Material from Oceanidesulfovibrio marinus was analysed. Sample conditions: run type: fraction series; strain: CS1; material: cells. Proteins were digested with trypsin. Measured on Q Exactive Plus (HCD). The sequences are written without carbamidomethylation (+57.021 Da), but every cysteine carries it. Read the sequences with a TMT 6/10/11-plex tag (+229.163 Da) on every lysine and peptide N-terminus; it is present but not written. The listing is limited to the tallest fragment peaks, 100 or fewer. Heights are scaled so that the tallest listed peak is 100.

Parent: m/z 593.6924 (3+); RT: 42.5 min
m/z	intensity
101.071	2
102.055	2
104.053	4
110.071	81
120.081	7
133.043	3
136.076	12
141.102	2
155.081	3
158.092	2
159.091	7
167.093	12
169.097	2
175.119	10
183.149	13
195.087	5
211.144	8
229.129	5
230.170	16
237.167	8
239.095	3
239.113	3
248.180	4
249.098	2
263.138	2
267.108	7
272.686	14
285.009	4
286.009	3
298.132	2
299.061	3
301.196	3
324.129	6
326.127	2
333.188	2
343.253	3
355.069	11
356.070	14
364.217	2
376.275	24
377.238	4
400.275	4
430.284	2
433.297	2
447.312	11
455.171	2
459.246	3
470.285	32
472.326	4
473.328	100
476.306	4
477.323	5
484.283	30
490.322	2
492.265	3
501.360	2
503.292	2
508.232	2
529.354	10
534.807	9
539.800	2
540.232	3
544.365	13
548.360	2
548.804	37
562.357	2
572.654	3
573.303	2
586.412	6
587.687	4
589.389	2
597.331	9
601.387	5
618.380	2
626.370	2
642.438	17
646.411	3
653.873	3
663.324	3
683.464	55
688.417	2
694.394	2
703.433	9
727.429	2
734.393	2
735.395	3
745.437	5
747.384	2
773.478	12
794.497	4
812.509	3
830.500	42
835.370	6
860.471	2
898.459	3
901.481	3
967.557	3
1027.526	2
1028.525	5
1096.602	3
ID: LSVIMGHEPLPK
Probability: 0.99
Modifications: only the fixed ones
Calculated mass: 1778.0530 Da
Error: +1.3 ppm
Bonds covered: 11 of 11
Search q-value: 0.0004
Measured neutral mass: 1778.055 Da
Residues whose order the peaks leave open: none
Assignments:
ion	m/z
y1+	376.275
y2+	473.328
y2++	237.167
y3+	586.412
y4+	683.464
y5+	812.509
b1+	343.253
b2+	430.284
b3+	529.354
b4+	642.438
b5+	773.478
b6+	830.500
b7+	967.557
b7++	484.283
b8+	1096.602
b8++	548.804
b9++	597.331
b10++	653.873
y5-H2O+	794.497
b8-H2O++	539.800
a3+	501.360
precursor-H2O+++	587.687
GH-CO internal	167.093
PL-CO internal	183.149
GH internal	195.087
PL internal	211.144
HE-CO internal	239.113
HE-H2O internal	249.098
HE internal	267.108
GHE internal	324.129
MGH internal	326.127
MGHE internal	455.171
immonium E	102.055
immonium M	104.053
immonium H	110.071
cleaved tag	230.170